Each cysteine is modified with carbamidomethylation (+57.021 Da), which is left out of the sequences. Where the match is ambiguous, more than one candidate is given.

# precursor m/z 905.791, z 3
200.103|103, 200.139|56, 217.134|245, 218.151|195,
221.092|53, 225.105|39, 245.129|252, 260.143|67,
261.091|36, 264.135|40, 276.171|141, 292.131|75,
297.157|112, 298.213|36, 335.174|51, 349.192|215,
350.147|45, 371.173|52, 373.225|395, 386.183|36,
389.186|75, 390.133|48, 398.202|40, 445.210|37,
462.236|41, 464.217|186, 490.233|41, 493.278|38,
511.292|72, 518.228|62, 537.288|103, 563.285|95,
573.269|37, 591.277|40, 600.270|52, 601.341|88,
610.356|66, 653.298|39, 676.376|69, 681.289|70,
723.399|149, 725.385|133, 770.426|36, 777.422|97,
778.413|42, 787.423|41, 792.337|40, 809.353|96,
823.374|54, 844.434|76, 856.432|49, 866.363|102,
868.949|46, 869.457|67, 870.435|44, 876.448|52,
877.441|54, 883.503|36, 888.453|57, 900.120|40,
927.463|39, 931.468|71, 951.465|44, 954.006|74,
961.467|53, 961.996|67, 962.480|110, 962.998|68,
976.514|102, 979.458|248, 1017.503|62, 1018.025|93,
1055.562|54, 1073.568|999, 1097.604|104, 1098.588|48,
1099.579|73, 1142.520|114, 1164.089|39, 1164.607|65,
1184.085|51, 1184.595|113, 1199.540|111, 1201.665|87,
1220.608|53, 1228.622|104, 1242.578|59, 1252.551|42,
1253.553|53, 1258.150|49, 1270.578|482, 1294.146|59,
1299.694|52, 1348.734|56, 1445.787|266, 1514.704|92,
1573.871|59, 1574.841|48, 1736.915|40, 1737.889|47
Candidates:
1) KMEEYQGLYGAPFKPAQTLVDMAK | 0.99
Mods: none
Elemental formula: C123H191N29O36S2
Calculated mass: 2714.3448 Da
Explained intensity: 82%
Protein match: Trifunctional enzyme subunit alpha, mitochondrial (692820, Q2F686)
Species: Bombyx mori
Residues the ladder does not order: A16-Q17, A23-K24
Ions assigned: 218.151 = y2, 349.192 = y3, 464.217 = y4, 563.285 = y5, 676.376 = y6, 777.422 = y7, 976.514 = y9, 1073.568 = y10, 537.288 = y10 2+, 1201.665 = y11, 601.341 = y11 2+, 1348.734 = y12, 1445.787 = y13, 723.399 = y13 2+, 1573.871 = y15, 787.423 = y15 2+, 1736.915 = y16, 868.949 = y16 2+, 954.006 = y18 2+, 1018.025 = y19 2+, 1099.579 = y20 2+, 1164.089 = y21 2+, 1228.622 = y22 2+, 1294.146 = y23 2+, 260.143 = b2, 389.186 = b3, 518.228 = b4, 681.289 = b5, 809.353 = b6, 866.363 = b7, 979.458 = b8, 490.233 = b8 2+, 1142.520 = b9, 1199.540 = b10, 600.270 = b10 2+, 1270.578 = b11, 1514.704 = b13, 870.435 = b15 2+, 1184.085 = b21 2+, 200.139 = y2-H2O, 888.453 = y8-NH3, 1055.562 = y10-H2O, 778.413 = y15-H2O 2+, 371.173 = b3-H2O, 792.337 = b6-NH3, 591.277 = b10-H2O 2+, 1252.551 = b11-H2O, 1253.553 = b11-NH3, 961.467 = b17-NH3 2+, 653.298 = a5, 951.465 = a8, 1242.578 = a11, 900.120 = parent-NH3 3+, 200.103 = internal-AQ, 217.134 = internal-PF-CO, 221.092 = internal-YG, 245.129 = internal-PF, 261.091 = internal-ME, 264.135 = internal-YQ-CO, 276.171 = internal-FK, 292.131 = internal-YQ, 297.157 = internal-PAQ, 373.225 = internal-PFK, 390.133 = internal-MEE, 398.202 = internal-PAQT, 462.236 = internal-YQGL, 511.292 = internal-PAQTL, 610.356 = internal-PAQTLV, 869.457 = y16 2+ isotope, 1184.595 = b21 2+ isotope

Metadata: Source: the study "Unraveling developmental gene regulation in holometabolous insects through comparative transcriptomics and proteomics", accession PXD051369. Sample organism: Bombyx mori. Sample conditions: material: whole animal; time: egg, freshly laid (white); stage: egg. Enzyme used for proteolysis: trypsin. Fragmentation: HCD; instrument: Orbitrap Exploris 480.